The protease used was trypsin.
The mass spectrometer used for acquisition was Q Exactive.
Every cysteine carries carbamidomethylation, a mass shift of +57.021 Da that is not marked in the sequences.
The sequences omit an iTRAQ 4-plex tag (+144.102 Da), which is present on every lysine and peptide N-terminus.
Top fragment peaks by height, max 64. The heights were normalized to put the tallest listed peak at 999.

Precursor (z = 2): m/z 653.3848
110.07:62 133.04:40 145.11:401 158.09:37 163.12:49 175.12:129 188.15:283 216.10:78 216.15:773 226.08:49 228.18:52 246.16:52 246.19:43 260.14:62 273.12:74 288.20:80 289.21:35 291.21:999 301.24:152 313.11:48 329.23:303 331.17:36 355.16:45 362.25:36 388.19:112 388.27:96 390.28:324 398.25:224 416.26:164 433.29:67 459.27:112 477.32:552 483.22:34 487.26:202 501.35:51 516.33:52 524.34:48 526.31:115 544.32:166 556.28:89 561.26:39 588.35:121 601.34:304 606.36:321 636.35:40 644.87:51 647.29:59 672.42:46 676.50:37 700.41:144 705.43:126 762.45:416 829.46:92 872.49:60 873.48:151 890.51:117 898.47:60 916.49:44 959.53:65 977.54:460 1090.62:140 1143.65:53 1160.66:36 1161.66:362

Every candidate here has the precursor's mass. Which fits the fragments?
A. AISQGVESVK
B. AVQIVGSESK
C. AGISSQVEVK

AISQGVESVK, labeled A. b and y ions matched: 17 for A, 3 for B and 5 for C.

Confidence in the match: 0.99
Peak labels:
y1+ 291.21
y2+ 390.28
y3+ 477.32
y4+ 606.36
y5+ 705.43
y6+ 762.45
y7+ 890.51
y8+ 977.54
y9+ 1090.62
b1+ 216.15
b2+ 329.23
b3+ 416.26
b4+ 544.32
b5+ 601.34
b6+ 700.41
b7+ 829.46
b8+ 916.49
y4-H2O+ 588.35
y7-H2O+ 872.49
y7-NH3+ 873.48
y8-H2O+ 959.53
b3-H2O+ 398.25
b4-H2O+ 526.31
b8-H2O+ 898.47
a1+ 188.15
a2+ 301.24
a3+ 388.27
a4+ 516.33
a6+ 672.42
p-NH3++ 644.87
SQ internal 216.10
SQG internal 273.12
tag ion 145.11